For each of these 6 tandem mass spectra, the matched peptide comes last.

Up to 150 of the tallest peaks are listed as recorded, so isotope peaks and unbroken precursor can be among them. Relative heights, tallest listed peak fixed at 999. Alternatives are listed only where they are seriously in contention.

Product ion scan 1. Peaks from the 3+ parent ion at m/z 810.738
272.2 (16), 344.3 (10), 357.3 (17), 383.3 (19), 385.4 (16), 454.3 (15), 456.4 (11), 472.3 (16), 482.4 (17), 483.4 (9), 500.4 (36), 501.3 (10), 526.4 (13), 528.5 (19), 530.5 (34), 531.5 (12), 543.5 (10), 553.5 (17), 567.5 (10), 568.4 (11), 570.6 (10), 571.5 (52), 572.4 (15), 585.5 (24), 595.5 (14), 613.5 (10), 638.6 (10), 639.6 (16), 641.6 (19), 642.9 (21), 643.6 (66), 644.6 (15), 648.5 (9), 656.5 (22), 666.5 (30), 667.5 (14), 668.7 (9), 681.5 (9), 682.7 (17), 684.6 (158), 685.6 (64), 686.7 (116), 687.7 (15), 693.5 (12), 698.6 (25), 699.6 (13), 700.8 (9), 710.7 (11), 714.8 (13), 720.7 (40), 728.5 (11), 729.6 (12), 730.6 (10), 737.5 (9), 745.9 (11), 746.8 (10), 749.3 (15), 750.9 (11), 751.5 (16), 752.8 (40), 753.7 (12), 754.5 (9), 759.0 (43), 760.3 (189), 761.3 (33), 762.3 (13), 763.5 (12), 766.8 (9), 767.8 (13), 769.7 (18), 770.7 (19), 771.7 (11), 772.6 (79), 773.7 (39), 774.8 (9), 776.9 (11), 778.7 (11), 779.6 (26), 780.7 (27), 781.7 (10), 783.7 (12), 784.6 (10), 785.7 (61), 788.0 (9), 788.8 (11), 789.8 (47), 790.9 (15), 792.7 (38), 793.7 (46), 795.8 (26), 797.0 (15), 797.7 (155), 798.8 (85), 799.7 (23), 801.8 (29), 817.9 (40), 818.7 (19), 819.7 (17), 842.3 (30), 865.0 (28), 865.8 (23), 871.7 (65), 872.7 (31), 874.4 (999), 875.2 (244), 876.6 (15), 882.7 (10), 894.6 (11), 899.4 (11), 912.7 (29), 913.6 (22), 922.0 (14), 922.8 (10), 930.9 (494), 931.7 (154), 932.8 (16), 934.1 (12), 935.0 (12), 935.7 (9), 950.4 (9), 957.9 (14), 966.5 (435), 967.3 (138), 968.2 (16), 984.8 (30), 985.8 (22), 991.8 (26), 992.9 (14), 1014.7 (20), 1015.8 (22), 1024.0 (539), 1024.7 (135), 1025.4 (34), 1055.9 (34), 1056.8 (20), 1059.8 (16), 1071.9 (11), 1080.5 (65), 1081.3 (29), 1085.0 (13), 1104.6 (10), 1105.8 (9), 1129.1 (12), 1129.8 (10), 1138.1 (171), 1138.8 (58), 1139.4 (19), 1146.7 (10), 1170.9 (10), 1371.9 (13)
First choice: GVDLDALLDM(ox)SNDALVELFHAR
Est. probability: 0.99
Marked peaks: 500.4 b5, 501.3 b5+i, 530.5 y4, 531.5 y4+i, 571.5 b6, 572.4 b6+i, 643.6 y5, 644.6 y5+i, 656.5 a7, 666.5 b7-H2O, 667.5 b7-H2O+i, 684.6 b7, 685.6 b7+i, 686.7 y12^2, 760.3 y13^2, 772.6 y6, 773.7 y6+i, 779.6 b8-H2O, 797.7 b8, 798.8 b8+i, 871.7 y7, 872.7 y7+i, 874.4 y15^2, 912.7 b9, 930.9 y16^2, 966.5 y17^2, 984.8 y8, 985.8 y8+i, 1014.7 y18-H2O^2, 1024.7 b19^2, 1055.9 y9, 1056.8 y9+i

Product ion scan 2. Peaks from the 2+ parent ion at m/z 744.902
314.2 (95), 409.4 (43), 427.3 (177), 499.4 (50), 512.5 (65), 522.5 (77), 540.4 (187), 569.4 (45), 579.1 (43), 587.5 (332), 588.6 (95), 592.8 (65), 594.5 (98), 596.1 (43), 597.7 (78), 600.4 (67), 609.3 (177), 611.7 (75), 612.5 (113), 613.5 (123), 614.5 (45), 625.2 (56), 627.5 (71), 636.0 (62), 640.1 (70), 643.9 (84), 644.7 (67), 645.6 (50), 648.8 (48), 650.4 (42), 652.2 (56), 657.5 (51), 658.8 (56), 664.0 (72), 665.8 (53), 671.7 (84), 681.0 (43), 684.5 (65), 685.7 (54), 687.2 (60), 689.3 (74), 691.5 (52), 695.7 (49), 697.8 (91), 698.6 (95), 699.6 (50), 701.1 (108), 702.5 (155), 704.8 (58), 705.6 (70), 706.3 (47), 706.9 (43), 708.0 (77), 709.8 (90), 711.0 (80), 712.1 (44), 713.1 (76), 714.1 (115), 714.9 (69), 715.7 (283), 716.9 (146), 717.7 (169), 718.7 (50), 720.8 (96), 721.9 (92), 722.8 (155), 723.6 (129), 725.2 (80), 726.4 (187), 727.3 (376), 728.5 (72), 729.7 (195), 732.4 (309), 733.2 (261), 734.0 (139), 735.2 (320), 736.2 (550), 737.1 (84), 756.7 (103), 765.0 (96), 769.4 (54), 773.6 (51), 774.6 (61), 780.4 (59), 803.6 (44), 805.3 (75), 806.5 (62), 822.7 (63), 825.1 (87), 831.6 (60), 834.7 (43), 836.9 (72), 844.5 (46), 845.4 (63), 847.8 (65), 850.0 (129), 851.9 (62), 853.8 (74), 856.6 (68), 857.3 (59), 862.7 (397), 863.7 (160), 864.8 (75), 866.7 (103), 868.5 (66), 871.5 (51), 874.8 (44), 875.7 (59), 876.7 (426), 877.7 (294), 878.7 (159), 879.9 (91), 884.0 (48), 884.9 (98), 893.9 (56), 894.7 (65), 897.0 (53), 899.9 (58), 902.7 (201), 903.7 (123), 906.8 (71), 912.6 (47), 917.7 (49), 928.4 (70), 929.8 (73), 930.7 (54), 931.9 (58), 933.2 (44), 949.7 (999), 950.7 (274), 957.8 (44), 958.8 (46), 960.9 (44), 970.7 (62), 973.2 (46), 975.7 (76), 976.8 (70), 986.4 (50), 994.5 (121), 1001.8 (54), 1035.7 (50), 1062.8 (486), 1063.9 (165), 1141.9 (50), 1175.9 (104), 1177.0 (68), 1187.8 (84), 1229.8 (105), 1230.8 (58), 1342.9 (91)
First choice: PSELLSFQPTELK
Est. probability: 0.99
Marked peaks: 314.2 b3, 409.4 b4-H2O, 427.3 b4, 512.5 a5, 522.5 b5-H2O, 540.4 b5, 587.5 y5, 627.5 b6, 736.2 p-H2O^2, 774.6 b7, 862.7 y7, 863.7 y7+i, 902.7 b8, 903.7 b8+i, 949.7 y8, 950.7 y8+i, 1062.8 y9, 1063.9 y9+i, 1175.9 y10, 1177.0 y10+i, 1229.8 b11, 1230.8 b11+i, 1342.9 b12

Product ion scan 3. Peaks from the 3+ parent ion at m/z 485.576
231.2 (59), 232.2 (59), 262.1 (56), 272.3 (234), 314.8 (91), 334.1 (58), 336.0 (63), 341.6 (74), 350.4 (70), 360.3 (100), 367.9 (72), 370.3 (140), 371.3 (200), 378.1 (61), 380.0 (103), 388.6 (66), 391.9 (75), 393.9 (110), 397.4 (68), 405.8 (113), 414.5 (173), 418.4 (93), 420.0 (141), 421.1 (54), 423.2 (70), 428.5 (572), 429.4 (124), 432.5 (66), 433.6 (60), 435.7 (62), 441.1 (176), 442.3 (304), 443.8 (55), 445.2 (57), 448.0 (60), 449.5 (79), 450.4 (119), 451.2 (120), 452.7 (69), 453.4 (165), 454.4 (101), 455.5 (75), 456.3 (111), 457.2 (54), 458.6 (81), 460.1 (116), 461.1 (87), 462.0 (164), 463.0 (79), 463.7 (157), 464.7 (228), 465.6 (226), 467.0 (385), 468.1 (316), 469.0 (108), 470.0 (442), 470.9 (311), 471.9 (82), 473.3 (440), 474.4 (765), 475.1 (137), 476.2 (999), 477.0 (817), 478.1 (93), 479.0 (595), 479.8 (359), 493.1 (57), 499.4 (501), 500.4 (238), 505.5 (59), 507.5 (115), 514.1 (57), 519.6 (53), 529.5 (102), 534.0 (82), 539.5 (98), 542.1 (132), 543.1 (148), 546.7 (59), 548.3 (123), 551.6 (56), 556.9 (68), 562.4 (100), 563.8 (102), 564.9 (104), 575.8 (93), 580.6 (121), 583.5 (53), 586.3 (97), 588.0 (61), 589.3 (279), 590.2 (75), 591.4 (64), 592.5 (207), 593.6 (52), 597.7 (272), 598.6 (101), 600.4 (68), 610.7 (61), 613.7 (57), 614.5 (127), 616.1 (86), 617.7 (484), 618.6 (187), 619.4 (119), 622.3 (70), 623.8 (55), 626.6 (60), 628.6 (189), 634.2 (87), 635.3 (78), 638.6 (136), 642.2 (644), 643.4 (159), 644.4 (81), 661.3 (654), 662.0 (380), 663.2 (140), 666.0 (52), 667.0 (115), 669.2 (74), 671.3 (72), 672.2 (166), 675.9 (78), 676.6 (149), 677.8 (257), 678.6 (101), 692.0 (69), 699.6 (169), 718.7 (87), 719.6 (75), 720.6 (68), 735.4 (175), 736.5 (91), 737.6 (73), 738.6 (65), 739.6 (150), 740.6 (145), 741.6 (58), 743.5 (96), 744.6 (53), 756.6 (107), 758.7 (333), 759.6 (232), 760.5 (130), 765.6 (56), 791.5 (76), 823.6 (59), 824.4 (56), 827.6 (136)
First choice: NYQHGVGAEGAVPR
Est. probability: 0.99
Marked peaks: 272.3 y2, 371.3 y3, 414.5 b8^2, 428.5 y9^2, 442.3 y4, 479.0 b9^2, 499.4 y5, 507.5 b10^2, 592.5 b12^2, 600.4 b5, 756.6 y8 or b7

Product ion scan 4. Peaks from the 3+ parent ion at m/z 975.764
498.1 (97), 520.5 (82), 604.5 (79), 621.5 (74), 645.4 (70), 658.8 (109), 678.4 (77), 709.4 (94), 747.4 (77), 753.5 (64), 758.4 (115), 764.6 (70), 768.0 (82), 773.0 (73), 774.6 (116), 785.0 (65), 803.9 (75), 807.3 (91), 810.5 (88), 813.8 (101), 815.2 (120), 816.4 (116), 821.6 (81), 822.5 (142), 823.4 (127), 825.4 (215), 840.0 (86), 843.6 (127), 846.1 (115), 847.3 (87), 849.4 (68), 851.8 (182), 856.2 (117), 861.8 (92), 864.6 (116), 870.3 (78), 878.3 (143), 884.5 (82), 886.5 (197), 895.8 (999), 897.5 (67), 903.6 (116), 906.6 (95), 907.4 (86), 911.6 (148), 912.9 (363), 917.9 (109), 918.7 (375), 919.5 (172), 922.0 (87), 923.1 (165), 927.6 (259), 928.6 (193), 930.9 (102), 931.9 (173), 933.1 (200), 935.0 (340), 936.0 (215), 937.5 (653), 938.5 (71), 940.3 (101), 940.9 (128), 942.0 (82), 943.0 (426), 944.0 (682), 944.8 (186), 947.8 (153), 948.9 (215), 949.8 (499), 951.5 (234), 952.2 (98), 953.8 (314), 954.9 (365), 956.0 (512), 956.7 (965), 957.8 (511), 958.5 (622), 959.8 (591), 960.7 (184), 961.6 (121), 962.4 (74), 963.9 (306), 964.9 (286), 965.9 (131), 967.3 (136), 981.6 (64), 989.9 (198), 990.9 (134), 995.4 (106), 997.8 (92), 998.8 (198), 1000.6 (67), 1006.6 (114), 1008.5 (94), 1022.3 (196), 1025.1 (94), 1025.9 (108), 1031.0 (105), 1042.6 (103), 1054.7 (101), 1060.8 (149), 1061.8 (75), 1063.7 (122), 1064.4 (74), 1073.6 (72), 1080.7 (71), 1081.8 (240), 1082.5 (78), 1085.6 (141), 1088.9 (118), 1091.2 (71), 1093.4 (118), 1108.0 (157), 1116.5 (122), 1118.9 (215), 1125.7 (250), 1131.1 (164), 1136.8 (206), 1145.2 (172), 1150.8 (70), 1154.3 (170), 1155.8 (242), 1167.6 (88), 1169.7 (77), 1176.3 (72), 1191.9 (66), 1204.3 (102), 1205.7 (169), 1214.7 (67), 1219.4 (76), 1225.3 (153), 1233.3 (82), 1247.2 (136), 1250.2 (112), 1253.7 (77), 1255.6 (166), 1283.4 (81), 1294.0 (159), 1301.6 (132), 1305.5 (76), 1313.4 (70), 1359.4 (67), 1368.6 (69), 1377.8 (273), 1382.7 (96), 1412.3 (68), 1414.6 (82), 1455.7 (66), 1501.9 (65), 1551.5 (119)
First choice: ATPEVHVTATEPGSDNSM(ox)SSFSGPSDSSK
Est. probability: 0.90
Marked peaks: 498.1 b5, 803.9 b16^2, 895.8 y18^2, 906.6 b9, 911.6 y9, 918.7 y27^3, 959.8 y19^2, 1081.8 b21^2, 1085.6 y11

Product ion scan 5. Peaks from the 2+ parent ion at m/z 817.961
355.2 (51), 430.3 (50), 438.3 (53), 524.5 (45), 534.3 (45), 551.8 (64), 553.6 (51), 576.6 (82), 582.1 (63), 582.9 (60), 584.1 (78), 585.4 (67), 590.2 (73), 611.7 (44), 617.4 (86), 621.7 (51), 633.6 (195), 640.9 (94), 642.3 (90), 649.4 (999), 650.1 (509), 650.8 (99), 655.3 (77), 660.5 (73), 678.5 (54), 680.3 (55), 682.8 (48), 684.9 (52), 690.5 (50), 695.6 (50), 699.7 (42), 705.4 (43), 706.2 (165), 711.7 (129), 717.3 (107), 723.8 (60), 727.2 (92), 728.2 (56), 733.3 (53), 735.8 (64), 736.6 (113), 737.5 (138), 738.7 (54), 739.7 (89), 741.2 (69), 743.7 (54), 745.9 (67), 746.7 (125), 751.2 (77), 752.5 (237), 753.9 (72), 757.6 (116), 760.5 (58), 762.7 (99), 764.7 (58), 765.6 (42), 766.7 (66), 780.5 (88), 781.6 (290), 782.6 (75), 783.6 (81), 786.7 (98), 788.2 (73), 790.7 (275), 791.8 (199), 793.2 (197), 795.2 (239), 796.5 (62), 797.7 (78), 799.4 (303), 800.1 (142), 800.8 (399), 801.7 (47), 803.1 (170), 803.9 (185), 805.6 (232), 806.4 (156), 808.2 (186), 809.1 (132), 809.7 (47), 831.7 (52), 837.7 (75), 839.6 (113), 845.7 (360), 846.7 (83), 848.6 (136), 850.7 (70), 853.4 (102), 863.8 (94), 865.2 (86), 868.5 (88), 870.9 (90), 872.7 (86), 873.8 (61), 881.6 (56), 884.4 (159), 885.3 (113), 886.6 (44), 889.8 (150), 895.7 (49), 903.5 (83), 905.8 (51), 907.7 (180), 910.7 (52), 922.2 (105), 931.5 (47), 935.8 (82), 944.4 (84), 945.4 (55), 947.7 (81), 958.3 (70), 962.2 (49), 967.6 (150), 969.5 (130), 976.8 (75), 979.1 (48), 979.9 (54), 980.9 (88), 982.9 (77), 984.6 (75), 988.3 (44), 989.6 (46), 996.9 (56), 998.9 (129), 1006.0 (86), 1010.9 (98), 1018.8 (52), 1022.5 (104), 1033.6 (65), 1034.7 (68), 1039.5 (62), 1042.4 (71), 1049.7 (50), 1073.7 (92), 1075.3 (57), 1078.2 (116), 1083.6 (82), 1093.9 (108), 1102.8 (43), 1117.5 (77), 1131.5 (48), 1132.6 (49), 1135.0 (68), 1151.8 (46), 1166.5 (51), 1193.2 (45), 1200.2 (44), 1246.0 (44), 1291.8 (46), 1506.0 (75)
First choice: (pyro)-QLLPQNIVESELLR
Est. probability: 0.95
Marked peaks: 617.4 y5, 649.4 y11^2 or a6, 660.5 b6-NH3, 706.2 y12^2, 746.7 y6, 762.7 y13^2 or a7, 790.7 b7, 845.7 y7, 846.7 y7+i, 872.7 b8-NH3, 873.8 b8-NH3+i, 889.8 b8, 1018.8 b9, 1506.0 y13-H2O

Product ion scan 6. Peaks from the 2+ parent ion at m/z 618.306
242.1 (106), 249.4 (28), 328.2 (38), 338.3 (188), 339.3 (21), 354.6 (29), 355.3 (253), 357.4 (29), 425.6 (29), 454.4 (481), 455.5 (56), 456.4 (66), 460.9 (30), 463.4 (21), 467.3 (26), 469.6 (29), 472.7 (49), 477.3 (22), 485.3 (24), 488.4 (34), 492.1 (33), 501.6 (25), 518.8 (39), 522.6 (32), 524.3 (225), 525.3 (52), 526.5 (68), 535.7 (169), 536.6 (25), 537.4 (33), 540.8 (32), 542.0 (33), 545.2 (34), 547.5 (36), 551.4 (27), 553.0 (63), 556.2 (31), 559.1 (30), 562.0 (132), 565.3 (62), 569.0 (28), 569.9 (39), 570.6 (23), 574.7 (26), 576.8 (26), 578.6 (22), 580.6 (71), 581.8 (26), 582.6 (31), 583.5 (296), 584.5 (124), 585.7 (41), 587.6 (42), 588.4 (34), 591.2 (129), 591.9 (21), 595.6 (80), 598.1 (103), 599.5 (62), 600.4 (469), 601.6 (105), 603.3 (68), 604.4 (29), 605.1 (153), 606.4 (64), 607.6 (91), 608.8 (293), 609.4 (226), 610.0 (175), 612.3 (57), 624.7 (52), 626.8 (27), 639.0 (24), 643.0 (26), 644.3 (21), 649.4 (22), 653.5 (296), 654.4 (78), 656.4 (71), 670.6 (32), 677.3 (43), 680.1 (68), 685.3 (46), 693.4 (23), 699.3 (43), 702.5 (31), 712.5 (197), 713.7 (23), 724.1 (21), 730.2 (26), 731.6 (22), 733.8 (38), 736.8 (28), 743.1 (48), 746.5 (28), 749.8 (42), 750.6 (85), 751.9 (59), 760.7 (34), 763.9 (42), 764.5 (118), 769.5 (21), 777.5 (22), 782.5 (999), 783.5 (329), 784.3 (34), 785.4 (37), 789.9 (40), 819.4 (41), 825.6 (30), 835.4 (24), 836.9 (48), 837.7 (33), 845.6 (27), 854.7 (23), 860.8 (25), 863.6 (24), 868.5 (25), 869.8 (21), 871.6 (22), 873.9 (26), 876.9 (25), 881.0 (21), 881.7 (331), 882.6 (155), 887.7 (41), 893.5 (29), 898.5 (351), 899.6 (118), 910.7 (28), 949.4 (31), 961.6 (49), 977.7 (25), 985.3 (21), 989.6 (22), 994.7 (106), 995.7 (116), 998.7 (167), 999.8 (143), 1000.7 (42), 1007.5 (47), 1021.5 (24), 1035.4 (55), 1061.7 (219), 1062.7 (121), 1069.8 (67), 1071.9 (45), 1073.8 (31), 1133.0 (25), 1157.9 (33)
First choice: (ac)-AQLVEEWYR
Est. probability: 0.99
Marked peaks: 242.1 b2, 338.3 y2 or b3-NH3, 355.3 b3, 454.4 b4, 455.5 b4+i, 524.3 y3, 525.3 y3+i, 562.0 y8^2, 583.5 b5, 584.5 b5+i, 609.4 p-H2O^2, 653.5 y4, 654.4 y4+i, 712.5 b6, 782.5 y5, 783.5 y5+i, 863.6 y6-H2O, 881.7 y6, 882.6 y6+i, 898.5 b7, 899.6 b7+i, 994.7 y7, 1061.7 b8, 1062.7 b8+i

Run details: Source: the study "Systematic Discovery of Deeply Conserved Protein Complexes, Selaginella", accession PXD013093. The origin of the sample is Selaginella moellendorffii. The protease used was trypsin. Source instrument: Orbitrap Fusion Lumos. Fragment m/z values are accurate only to about 0.5.